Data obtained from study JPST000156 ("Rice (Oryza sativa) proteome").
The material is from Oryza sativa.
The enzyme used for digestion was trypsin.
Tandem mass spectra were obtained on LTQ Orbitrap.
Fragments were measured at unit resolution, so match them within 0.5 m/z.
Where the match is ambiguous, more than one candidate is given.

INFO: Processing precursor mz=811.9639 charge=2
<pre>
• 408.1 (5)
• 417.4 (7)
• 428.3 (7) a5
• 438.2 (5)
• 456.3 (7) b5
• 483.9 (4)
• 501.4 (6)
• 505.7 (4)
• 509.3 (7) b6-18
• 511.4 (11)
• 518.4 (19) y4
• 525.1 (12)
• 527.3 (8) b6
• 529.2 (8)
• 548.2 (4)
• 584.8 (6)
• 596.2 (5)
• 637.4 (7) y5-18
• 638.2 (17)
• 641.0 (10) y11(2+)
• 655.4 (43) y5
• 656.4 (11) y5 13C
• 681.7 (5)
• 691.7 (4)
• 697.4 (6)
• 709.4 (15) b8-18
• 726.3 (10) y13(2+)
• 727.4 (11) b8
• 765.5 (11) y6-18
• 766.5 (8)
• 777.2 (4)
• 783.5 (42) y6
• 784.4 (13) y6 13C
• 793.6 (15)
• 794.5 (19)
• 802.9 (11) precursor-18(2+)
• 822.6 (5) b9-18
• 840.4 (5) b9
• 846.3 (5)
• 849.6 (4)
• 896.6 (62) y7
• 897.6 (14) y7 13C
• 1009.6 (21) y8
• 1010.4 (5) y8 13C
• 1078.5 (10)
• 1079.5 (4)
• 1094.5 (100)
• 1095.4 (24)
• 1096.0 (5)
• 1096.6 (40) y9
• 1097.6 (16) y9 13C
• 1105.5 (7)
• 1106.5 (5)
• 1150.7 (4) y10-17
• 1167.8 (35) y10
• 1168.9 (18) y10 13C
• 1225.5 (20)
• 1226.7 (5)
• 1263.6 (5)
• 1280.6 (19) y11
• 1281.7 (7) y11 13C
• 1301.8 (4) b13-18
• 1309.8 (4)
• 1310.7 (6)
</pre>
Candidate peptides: {"ATAVLASLLQHTLER": "99%"}
Mods: none
Calculated mass: 1621.9152 Da
Error: -1.2 ppm
Matched intensity: 57%
Bond coverage: 9 of 14